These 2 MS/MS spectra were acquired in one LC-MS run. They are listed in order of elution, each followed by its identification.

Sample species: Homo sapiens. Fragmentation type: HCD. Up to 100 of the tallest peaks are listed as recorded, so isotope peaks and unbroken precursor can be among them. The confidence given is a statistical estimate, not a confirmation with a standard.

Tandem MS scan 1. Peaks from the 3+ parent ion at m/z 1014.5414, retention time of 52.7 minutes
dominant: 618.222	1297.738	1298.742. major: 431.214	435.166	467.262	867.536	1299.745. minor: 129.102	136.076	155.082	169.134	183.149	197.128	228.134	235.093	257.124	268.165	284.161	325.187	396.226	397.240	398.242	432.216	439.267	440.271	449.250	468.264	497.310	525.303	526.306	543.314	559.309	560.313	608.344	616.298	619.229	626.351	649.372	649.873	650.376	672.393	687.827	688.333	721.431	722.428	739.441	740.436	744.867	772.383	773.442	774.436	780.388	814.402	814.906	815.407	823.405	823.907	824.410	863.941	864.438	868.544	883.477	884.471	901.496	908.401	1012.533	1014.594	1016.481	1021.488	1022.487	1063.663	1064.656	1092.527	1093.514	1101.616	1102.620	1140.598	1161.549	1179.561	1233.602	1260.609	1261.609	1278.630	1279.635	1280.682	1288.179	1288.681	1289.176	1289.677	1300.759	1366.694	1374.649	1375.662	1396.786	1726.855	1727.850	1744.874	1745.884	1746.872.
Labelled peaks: 235.093 y2 | 431.214 y4 | 559.309 y5 | 672.393 y6 | 773.442 y7 | 901.496 y8 | 1101.616 y10 | 1297.738 y12 | 649.372 y12++ | 1288.179 y24++ | 257.124 b4 | 467.262 b6 | 1374.649 b14 | 687.827 b14++ | 823.405 b17++ | 1744.874 b18 | 884.471 y8-NH3 | 449.250 b6-H2O | 814.402 b17-H2O++ | 1726.855 b18-H2O | 1727.850 b18-NH3 | 863.941 b18-H2O++ | 439.267 a6 | 155.082 internal GP | 169.134 internal VP-CO | 197.128 internal VP | 268.165 internal GPL | 284.161 internal SVP | 525.303 internal PVSLQ | 616.298 internal PSSESK | 626.351 internal PVSLQT | 136.076 imm(Y) | 432.216 y4 iso1 | 440.271 a6 iso1 | 468.264 b6 iso1 | 526.306 internal PVSLQ iso1 | 560.313 y5 iso1 | 649.873 y12++ iso1 | 650.376 y12++ iso2 | 688.333 b14++ iso1 | 814.906 b17-H2O++ iso1 | 815.407 b17-H2O++ iso2 | 823.907 b17++ iso1 | 824.410 b17++ iso2 | 864.438 b18-H2O++ iso1 | 1102.620 y10 iso1 | 1288.681 y24++ iso1 | 1289.176 y24++ iso2 | 1289.677 y24++ iso3 | 1298.742 y12 iso1 | 1299.745 y12 iso2 | 1300.759 y12 iso3 | 1375.662 b14 iso1 | 1745.884 b18 iso1
Leading candidate: AGAGPLPSSESKYEIASVPVSLQTLKPVTD (very high)
Matched intensity: 63% | Protein match: WD repeat-containing protein WRAP73 (WRAP73, Q9P2S5) | Organism: Homo sapiens | Precursor neutral mass: 3040.602 Da | Order not fixed by the main ion series: A1-G4, P5-L6, P7-E14, I15-S17, P19-V20, S21-L22, P27-V28, T29-D30

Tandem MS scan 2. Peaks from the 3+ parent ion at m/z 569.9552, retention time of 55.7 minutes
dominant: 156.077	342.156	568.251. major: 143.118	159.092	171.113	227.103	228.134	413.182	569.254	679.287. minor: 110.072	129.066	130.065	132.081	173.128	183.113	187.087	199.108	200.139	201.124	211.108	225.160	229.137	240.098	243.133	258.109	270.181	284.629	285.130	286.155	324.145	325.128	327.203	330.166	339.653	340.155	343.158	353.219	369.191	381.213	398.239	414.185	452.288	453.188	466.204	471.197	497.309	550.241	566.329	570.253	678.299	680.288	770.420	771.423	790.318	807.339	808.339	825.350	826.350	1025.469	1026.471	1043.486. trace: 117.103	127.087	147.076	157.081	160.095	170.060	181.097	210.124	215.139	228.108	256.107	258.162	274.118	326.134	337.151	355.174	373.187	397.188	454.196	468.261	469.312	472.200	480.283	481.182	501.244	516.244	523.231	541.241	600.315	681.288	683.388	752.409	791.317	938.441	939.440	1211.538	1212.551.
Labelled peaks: 156.077 y1 | 342.156 y2 | 471.197 y3 | 568.251 y4 | 284.629 y4++ | 825.350 y6 | 413.182 y6++ | 938.441 y7 | 1025.469 y8 | 1211.538 y9 | 171.113 b2 | 270.181 b3 | 398.239 b4 | 497.309 b5 | 683.388 b6 | 770.420 b7 | 324.145 y2-H2O | 453.188 y3-H2O | 550.241 y4-H2O | 678.299 y5-H2O | 679.287 y5-NH3 | 339.653 y5-H2O++ | 807.339 y6-H2O | 381.213 b4-NH3 | 480.283 b5-NH3 | 752.409 b7-H2O | 143.118 a2 | 469.312 a5 | 173.128 internal SL-CO | 183.113 internal SL-H2O | 199.108 internal PE-CO | 200.139 internal VQ-CO | 201.124 internal SL | 215.139 internal LE-CO | 227.103 internal PE | 228.134 internal VQ | 240.098 internal EQ-H2O | 243.133 internal LE | 256.107 internal WS-H2O | 258.109 internal EQ | 258.162 internal VW-CO | 274.118 internal WS | 286.155 internal VW | 327.203 internal VQV | 330.166 internal SLE | 355.174 internal VWS-H2O | 373.187 internal VWS | 501.244 internal QVWS | 516.244 internal WSLE | 541.241 internal QPEW | 110.072 imm(H) | 159.092 imm(W) | 157.081 y1 iso1 | 160.095 imm(W) iso1 | 228.108 internal PE iso1 | 229.137 internal VQ iso1 | 285.130 y4++ iso1 | 340.155 y5-H2O++ iso1 | 343.158 y2 iso1 | 454.196 y3-H2O iso1 | 472.200 y3 iso1 | 569.254 y4 iso1 | 570.253 y4 iso2 | 680.288 y5-NH3 iso1 | 681.288 y5-NH3 iso2 | 771.423 b7 iso1 | 808.339 y6-H2O iso1 | 826.350 y6 iso1 | 939.440 y7 iso1 | 1026.471 y8 iso1 | 1212.551 y9 iso1
Leading candidate: GLVQVWSLEQPEWH (very high)
Matched intensity: 84% | Protein match: WD repeat-containing protein WRAP73 (WRAP73, Q9P2S5) | Organism: Homo sapiens | Precursor neutral mass: 1706.844 Da | Order not fixed by the main ion series: G1-L2, E9-Q10